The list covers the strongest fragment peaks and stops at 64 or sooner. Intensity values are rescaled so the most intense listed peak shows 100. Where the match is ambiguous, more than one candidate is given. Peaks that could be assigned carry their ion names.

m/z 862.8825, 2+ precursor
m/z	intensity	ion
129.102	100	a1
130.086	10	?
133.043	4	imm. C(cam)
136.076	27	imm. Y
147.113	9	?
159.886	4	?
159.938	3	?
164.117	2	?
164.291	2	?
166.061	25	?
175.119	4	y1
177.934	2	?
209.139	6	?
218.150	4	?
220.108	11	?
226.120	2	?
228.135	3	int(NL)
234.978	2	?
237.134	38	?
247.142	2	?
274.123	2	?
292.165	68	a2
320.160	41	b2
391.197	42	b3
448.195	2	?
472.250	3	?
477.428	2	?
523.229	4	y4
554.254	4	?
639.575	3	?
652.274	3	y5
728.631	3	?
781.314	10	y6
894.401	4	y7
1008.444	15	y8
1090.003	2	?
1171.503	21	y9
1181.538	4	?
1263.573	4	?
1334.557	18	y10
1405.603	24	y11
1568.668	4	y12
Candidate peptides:
  [Carbamidomethyl]-VYAYYNLEESC[Carbamidomethyl]TR (prob. 85%)
Calculated monoisotopic mass: 1723.7512 Da
Error: -0.4 ppm
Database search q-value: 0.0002
Source protein: Complement C3 (C3, P01024)
Neutral mass: 1723.750 Da
Stretches of unproven order: S10-T12

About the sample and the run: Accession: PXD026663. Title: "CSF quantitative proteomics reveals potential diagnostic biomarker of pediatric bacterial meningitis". Taxon: Homo sapiens. Label-free proteomics of cerebrospinal fluid from children with bacterial meningitis, viral meningitis and non-infected hospital controls. The aim is to find proteins that distinguish bacterial meningitis from the other groups as diagnostic biomarkers. Experimental condition: material: cerebrospinal fluid. Enzyme: trypsin. Acquisition instrument: Q Exactive. Where isotope peaks gave a fragment's charge, it was converted to its singly charged m/z.